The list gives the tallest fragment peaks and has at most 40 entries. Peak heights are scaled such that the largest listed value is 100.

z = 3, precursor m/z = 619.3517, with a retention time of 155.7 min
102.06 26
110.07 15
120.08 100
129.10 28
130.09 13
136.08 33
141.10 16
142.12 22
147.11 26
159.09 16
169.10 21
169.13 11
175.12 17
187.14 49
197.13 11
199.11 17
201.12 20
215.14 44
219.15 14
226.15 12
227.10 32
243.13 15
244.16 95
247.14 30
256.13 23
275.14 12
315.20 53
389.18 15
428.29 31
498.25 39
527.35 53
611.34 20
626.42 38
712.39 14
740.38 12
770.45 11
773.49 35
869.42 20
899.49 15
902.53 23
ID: LTPASLELEEFVVLAPK (firm)
Molecular formula: C87H142N18O26
Calculated mass: 1855.0343 Da
Mass error: -0.5 ppm
Cleavages seen: 10 of 16
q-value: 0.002
Measured neutral mass: 1855.033 Da
Annotation: 102.06 immonium E; 120.08 immonium F; 129.10 y1-H2O; 130.09 y1-NH3; 141.10 int PA-CO; 147.11 y1; 169.10 int PA; 187.14 a2; 197.13 b2-H2O; 199.11 int TP; 201.12 int SL; 215.14 b2; 219.15 int FV-CO; 226.15 y2-H2O; 243.13 int LE; 244.16 y2; 247.14 int FV; 256.13 int PAS; 315.20 y3; 428.29 y4; 498.25 int PASLE; 527.35 y5; 611.34 int PASLEL; 626.42 y6; 712.39 b7; 773.49 y7; 902.53 y8

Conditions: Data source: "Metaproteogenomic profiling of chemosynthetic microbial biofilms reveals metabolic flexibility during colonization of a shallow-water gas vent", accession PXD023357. Digest: trypsin.